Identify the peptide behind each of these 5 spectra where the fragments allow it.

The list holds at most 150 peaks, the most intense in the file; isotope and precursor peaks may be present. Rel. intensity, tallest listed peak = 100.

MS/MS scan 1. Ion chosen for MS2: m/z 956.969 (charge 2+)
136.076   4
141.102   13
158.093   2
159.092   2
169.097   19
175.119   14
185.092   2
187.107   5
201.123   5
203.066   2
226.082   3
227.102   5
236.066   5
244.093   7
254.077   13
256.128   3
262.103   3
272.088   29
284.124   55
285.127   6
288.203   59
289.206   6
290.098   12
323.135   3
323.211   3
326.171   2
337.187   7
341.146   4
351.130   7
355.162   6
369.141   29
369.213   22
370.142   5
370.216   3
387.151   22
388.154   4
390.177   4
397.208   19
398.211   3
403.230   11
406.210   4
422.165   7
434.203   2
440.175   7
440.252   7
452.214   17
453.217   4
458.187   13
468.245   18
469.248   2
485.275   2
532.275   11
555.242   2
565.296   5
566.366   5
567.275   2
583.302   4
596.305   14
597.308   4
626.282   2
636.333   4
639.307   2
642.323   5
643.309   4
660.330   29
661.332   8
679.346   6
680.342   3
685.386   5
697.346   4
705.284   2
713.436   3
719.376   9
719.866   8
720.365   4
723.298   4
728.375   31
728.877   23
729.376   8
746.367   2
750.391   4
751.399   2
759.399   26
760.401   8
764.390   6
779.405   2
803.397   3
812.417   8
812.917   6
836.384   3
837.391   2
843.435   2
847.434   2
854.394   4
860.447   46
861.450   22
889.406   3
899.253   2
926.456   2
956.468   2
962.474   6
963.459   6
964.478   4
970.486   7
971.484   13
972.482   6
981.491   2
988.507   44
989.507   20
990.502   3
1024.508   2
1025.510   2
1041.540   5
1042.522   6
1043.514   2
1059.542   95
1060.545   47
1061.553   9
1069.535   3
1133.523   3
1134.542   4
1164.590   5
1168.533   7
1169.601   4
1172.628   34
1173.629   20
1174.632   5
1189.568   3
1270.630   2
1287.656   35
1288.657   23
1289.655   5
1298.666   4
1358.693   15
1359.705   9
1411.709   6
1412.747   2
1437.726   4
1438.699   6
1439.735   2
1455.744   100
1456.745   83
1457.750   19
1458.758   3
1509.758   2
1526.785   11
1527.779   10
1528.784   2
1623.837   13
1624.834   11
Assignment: (+27.99)-SSSPAPADIAQTVQEDLR
Reliability: toss-up
Alternative assignments: SS(+27.99)SPAPADIAQTVQEDLR [long shot]; SSS(+27.99)PAPADIAQTVQEDLR [long shot]; S(+27.99)SSPAPADIAQTVQEDLR [long shot]
Positional isomers that this scan does not fully resolve.
Organism: Homo sapiens
Measured neutral mass: 1911.923 Da
Peak annotations for the leading candidate: 175.119 -> y1 +R; 288.203 -> y2 +L; 403.230 -> y3 +D; 532.275 -> y4 +E; 660.330 -> y5 +Q; 759.399 -> y6 +V; 860.447 -> y7 +T; 988.507 -> y8 +Q; 1059.542 -> y9 +A; 1172.628 -> y10 +I; 1287.656 -> y11 +D; 1358.693 -> y12 +A; 1455.744 -> y13 +P; 728.375 -> y13^2; 1526.785 -> y14 +A; 1623.837 -> y15 +P; 812.417 -> y15^2; 203.066 -> b2 +(+27.99)-SS; 290.098 -> b3 +S; 387.151 -> b4 +P; 458.187 -> b5 +A; 555.242 -> b6 +P; 626.282 -> b7 +A; 854.394 -> b9 +DI; 158.093 -> y1-NH3; 642.323 -> y5-H2O; 643.309 -> y5-NH3; 970.486 -> y8-H2O; 971.484 -> y8-NH3; 1041.540 -> y9-H2O; 1042.522 -> y9-NH3; 1270.630 -> y11-NH3; 1437.726 -> y13-H2O; 719.376 -> y13-H2O^2; 719.866 -> y13-NH3^2; 1509.758 -> y14-NH3; 272.088 -> b3-H2O; 369.141 -> b4-H2O; 440.175 -> b5-H2O; 723.298 -> b8-H2O; 836.384 -> b9-H2O; 262.103 -> a3; 141.102 -> internal-PA-CO; 169.097 -> internal-PA; 185.092 -> internal-SP; 201.123 -> internal-TV; 256.128 -> internal-SPA; 284.124 -> internal-PAD; 337.187 -> internal-PAPA; 355.162 -> internal-APAD; 397.208 -> internal-PADI; 452.214 -> internal-PAPAD; 468.245 -> internal-PADIA; 565.296 -> internal-PAPADI; 596.305 -> internal-PADIAQ; 285.127 -> internal-PAD isotope; 289.206 -> y2 isotope; 370.142 -> b4-H2O isotope; 388.154 -> b4 isotope; 398.211 -> internal-PADI isotope; 453.217 -> internal-PAPAD isotope; 469.248 -> internal-PADIA isotope; 597.308 -> internal-PADIAQ isotope; 661.332 -> y5 isotope; 720.365 -> y13-NH3^2 isotope; 728.877 -> y13^2 isotope; 729.376 -> y13^2 2nd isotope; 760.401 -> y6 isotope; 812.917 -> y15^2 isotope; 837.391 -> b9-H2O isotope; 861.450 -> y7 isotope; 972.482 -> y8-NH3 isotope; 989.507 -> y8 isotope; 990.502 -> y8 2nd isotope; 1060.545 -> y9 isotope; 1061.553 -> y9 2nd isotope; 1173.629 -> y10 isotope; 1174.632 -> y10 2nd isotope; 1288.657 -> y11 isotope; 1289.655 -> y11 2nd isotope; 1359.705 -> y12 isotope; 1456.745 -> y13 isotope; 1457.750 -> y13 2nd isotope; 1458.758 -> y13 3rd isotope; 1527.779 -> y14 isotope; 1528.784 -> y14 2nd isotope; 1624.834 -> y15 isotope

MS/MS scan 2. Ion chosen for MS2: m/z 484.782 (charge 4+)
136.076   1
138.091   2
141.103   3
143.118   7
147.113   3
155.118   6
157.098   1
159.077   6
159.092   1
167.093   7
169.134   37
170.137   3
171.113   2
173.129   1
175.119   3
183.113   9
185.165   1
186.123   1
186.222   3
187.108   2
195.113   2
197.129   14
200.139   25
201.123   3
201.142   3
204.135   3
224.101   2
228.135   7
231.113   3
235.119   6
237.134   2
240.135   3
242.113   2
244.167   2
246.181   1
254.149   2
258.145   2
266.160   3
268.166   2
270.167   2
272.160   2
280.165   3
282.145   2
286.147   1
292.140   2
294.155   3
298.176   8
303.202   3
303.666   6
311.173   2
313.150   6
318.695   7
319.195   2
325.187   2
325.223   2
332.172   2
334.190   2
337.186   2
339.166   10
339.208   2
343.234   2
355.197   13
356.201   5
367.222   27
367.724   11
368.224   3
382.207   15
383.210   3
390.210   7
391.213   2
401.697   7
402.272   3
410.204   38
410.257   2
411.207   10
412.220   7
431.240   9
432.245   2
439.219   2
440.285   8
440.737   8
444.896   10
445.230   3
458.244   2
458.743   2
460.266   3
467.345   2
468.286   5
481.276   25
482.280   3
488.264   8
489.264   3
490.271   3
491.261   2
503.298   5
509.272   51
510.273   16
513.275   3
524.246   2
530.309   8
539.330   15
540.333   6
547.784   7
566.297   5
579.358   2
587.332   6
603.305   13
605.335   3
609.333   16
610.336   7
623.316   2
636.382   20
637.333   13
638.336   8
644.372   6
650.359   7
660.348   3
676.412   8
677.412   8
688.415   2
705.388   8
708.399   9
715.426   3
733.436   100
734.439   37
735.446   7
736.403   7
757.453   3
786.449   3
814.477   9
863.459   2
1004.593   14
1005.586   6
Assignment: no confident match
Measured neutral mass: 1935.099 Da

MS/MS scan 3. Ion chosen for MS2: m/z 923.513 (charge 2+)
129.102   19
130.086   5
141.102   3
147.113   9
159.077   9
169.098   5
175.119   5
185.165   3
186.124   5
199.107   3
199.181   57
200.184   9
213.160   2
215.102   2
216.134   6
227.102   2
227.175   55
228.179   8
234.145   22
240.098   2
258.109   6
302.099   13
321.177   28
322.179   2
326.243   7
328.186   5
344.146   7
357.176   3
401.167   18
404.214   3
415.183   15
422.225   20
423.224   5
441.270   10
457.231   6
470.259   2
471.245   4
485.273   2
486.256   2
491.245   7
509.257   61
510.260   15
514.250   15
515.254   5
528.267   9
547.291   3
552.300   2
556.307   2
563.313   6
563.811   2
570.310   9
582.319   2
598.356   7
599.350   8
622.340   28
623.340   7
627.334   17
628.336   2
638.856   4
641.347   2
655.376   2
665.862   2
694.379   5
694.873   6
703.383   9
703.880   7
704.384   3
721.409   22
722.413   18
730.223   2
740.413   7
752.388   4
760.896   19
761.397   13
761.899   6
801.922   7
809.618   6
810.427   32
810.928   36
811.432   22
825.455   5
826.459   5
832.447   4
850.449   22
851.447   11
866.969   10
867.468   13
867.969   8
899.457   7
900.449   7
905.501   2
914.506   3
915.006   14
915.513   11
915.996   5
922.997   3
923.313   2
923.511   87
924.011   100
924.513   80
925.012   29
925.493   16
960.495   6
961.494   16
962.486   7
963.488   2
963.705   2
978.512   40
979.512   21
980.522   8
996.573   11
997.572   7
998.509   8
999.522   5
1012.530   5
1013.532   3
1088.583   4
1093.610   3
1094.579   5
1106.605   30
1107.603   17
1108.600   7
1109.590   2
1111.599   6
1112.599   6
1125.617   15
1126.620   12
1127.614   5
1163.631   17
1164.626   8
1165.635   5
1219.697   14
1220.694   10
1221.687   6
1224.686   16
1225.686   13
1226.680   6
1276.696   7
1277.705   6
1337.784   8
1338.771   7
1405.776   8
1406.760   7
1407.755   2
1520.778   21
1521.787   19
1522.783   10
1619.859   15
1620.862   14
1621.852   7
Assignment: IIVDE(+57.02)LKQEVISTSSK
Reliability: long shot
Alternative assignments: IIVDELK(+57.02)QEVISTSSK [long shot]
Positional isomers that this scan does not fully resolve.
Measured neutral mass: 1845.011 Da
Peak annotations for the leading candidate: 147.113 -> y1 +K; 234.145 -> y2 +S; 321.177 -> y3 +S; 422.225 -> y4 +T; 509.257 -> y5 +S; 622.340 -> y6 +I; 721.409 -> y7 +V; 850.449 -> y8 +E; 978.512 -> y9 +Q; 1106.605 -> y10 +K; 1219.697 -> y11 +L; 703.383 -> y12^2 +E(+57.02); 1520.778 -> y13 +D; 760.896 -> y13^2; 1619.859 -> y14 +V; 810.427 -> y14^2; 866.969 -> y15^2 +I; 227.175 -> b2 +II; 326.243 -> b3 +V; 441.270 -> b4 +D; 627.334 -> b5 +E(+57.02); 740.413 -> b6 +L; 996.573 -> b8 +KQ; 1125.617 -> b9 +E; 563.313 -> b9^2; 1224.686 -> b10 +V; 129.102 -> y1-H2O; 130.086 -> y1-NH3; 216.134 -> y2-H2O; 404.214 -> y4-H2O; 491.245 -> y5-H2O; 832.447 -> y8-H2O; 960.495 -> y9-H2O; 961.494 -> y9-NH3; 694.379 -> y12-H2O^2; 694.873 -> y12-NH3^2; 752.388 -> y13-NH3^2; 801.922 -> y14-NH3^2; 199.181 -> a2; 914.506 -> prec-H2O^2; 915.006 -> prec-NH3^2; 923.511 -> prec^2; 185.165 -> internal-IV-CO; 213.160 -> internal-IV; 215.102 -> internal-VD; 240.098 -> internal-QE-H2O; 258.109 -> internal-QE; 302.099 -> internal-DE(+57.02); 328.186 -> internal-IVD; 357.176 -> internal-QEV; 401.167 -> internal-VDE(+57.02); 415.183 -> internal-DE(+57.02)L; 470.259 -> internal-QEVI; 485.273 -> internal-KQEV; 514.250 -> internal-IVDE(+57.02); 556.307 -> internal-E(+57.02)LKQ; 200.184 -> a2 isotope; 228.179 -> b2 isotope; 322.179 -> y3 isotope; 423.224 -> y4 isotope; 510.260 -> y5 isotope; 515.254 -> internal-IVDE(+57.02) isotope; 563.811 -> b9^2 isotope; 623.340 -> y6 isotope; 628.336 -> b5 isotope; 703.880 -> y12^2 isotope; 704.384 -> y12^2 2nd isotope; 722.413 -> y7 isotope; 761.397 -> y13^2 isotope; 761.899 -> y13^2 2nd isotope; 810.928 -> y14^2 isotope; 811.432 -> y14^2 2nd isotope; 851.447 -> y8 isotope; 867.468 -> y15^2 isotope; 867.969 -> y15^2 2nd isotope; 915.513 -> prec-NH3^2 isotope; 924.011 -> prec^2 isotope; 924.513 -> prec^2 2nd isotope; 925.012 -> prec^2 3rd isotope; 979.512 -> y9 isotope; 980.522 -> y9 2nd isotope; 997.572 -> b8 isotope; 1107.603 -> y10 isotope; 1108.600 -> y10 2nd isotope; 1126.620 -> b9 isotope; 1127.614 -> b9 2nd isotope; 1220.694 -> y11 isotope; 1221.687 -> y11 2nd isotope; 1225.686 -> b10 isotope; 1226.680 -> b10 2nd isotope; 1521.787 -> y13 isotope; 1522.783 -> y13 2nd isotope; 1620.862 -> y14 isotope; 1621.852 -> y14 2nd isotope

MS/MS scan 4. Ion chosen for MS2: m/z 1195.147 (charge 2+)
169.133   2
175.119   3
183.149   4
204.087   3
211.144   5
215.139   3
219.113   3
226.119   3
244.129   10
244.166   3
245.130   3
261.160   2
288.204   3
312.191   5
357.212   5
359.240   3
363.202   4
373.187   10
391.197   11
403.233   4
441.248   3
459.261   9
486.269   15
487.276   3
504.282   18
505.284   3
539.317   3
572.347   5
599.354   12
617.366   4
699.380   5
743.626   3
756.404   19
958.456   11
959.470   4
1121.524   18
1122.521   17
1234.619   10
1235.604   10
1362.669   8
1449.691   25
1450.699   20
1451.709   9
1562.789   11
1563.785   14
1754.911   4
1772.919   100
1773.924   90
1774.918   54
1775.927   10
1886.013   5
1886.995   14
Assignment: TAAFLLPILSQIYSDGPGE(+57.02)ALR
Reliability: likely
Measured neutral mass: 2388.279 Da
Peak annotations: 175.119 -> y1 +R; 288.204 -> y2 +L; 359.240 -> y3 +A; 699.380 -> y6 +PGE(+57.02); 756.404 -> y7 +G; 958.456 -> y9 +SD; 1121.524 -> y10 +Y; 1234.619 -> y11 +I; 1362.669 -> y12 +Q; 1449.691 -> y13 +S; 1562.789 -> y14 +L; 1772.919 -> y16 +PI; 1886.013 -> y17 +L; 244.129 -> b3 +TAA; 391.197 -> b4 +F; 504.282 -> b5 +L; 617.366 -> b6 +L; 1754.911 -> y16-H2O; 226.119 -> b3-H2O; 373.187 -> b4-H2O; 486.269 -> b5-H2O; 599.354 -> b6-H2O; 363.202 -> a4; 183.149 -> internal-LP-CO; 211.144 -> internal-LP; 219.113 -> internal-AF; 261.160 -> internal-FL; 403.233 -> internal-AAFL; 539.317 -> internal-PILSQ; 245.130 -> b3 isotope; 487.276 -> b5-H2O isotope; 505.284 -> b5 isotope; 1122.521 -> y10 isotope; 1450.699 -> y13 isotope; 1451.709 -> y13 2nd isotope; 1563.785 -> y14 isotope; 1773.924 -> y16 isotope; 1774.918 -> y16 2nd isotope; 1775.927 -> y16 3rd isotope

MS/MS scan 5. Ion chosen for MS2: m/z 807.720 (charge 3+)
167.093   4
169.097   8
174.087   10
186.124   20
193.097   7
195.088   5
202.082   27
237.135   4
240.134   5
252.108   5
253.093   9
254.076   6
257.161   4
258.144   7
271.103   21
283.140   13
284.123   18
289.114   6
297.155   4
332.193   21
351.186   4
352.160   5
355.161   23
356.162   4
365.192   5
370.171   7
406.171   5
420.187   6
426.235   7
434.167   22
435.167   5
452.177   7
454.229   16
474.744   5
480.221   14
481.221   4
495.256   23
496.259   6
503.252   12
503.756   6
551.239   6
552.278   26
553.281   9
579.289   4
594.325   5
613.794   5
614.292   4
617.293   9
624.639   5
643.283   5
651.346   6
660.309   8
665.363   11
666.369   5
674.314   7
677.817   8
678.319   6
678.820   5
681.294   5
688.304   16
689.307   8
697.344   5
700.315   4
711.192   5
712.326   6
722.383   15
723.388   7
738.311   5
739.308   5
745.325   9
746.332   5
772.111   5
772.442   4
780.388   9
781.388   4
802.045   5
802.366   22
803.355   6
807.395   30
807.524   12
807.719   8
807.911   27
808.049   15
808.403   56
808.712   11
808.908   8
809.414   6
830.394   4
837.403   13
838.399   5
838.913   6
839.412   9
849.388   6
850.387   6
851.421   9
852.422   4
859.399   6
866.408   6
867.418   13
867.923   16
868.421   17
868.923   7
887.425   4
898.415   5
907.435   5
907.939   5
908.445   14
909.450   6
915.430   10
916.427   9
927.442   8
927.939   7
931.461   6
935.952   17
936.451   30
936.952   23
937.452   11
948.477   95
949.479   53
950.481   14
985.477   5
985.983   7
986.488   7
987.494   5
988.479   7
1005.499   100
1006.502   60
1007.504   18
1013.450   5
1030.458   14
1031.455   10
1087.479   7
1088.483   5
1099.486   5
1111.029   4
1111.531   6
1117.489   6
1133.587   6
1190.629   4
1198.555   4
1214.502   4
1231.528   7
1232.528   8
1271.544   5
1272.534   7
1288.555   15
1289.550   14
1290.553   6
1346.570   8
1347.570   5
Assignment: NSSYVHGGLDSNGK(+57.02)PADAVYGQK
Reliability: long shot
Alternative assignments: NSSYVHGGLDSNGKPAD(+57.02)AVYGQK [long shot]; NSSYVHGGLDSNGKPADAVYGQK(+57.02) [long shot]
Positional isomers that this scan does not fully resolve.
Measured neutral mass: 2420.138 Da
Peak annotations for the leading candidate: 332.193 -> y3 +GQK; 495.256 -> y4 +Y; 594.325 -> y5 +V; 665.363 -> y6 +A; 780.388 -> y7 +D; 851.421 -> y8 +A; 948.477 -> y9 +P; 474.744 -> y9^2; 1133.587 -> y10 +K(+57.02); 838.913 -> y16^2; 867.418 -> y17^2 +G; 935.952 -> y18^2 +H; 985.477 -> y19^2 +V; 202.082 -> b2 +NS; 289.114 -> b3 +S; 452.177 -> b4 +Y; 551.239 -> b5 +V; 688.304 -> b6 +H; 745.325 -> b7 +G; 915.430 -> b9 +GL; 1030.458 -> b10 +D; 1117.489 -> b11 +S; 1231.528 -> b12 +N; 1288.555 -> b13 +G; 257.161 -> y2-H2O; 258.144 -> y2-NH3; 931.461 -> y9-NH3; 830.394 -> y16-NH3^2; 927.442 -> y18-NH3^2; 271.103 -> b3-H2O; 434.167 -> b4-H2O; 898.415 -> b9-NH3; 1099.486 -> b11-H2O; 1214.502 -> b12-NH3; 174.087 -> a2; 660.309 -> a6; 802.045 -> prec-NH3^3; 807.719 -> prec^3; 167.093 -> internal-HG-CO; 169.097 -> internal-PA; 195.088 -> internal-HG; 237.135 -> internal-VH; 252.108 -> internal-HGG; 284.123 -> internal-PAD; 355.161 -> internal-PADA; 365.192 -> internal-HGGL; 454.229 -> internal-PADAV; 617.293 -> internal-PADAVY; 356.162 -> internal-PADA isotope; 435.167 -> b4-H2O isotope; 496.259 -> y4 isotope; 666.369 -> y6 isotope; 689.307 -> b6 isotope; 746.332 -> b7 isotope; 781.388 -> y7 isotope; 808.049 -> prec^3 isotope; 839.412 -> y16^2 isotope; 852.422 -> y8 isotope; 867.923 -> y17^2 isotope; 868.421 -> y17^2 2nd isotope; 868.923 -> y17^2 3rd isotope; 916.427 -> b9 isotope; 927.939 -> y18-NH3^2 isotope; 936.451 -> y18^2 isotope; 936.952 -> y18^2 2nd isotope; 937.452 -> y18^2 3rd isotope; 949.479 -> y9 isotope; 950.481 -> y9 2nd isotope; 985.983 -> y19^2 isotope; 986.488 -> y19^2 2nd isotope; 1031.455 -> b10 isotope; 1232.528 -> b12 isotope; 1289.550 -> b13 isotope; 1290.553 -> b13 2nd isotope

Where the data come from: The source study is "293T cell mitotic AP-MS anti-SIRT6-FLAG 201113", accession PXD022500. This sample is of Homo sapiens origin. The sample: strain: HEK293T; material: cells; treatment: paclitaxel (mitotic arrest); time: mitosis; medium: DMEM with 10% fetal bovine serum; extract: anti-FLAG immunoprecipitation, in-gel digest. Digest: trypsin. Mass spectrometer Q Exactive HF, fragmentation HCD.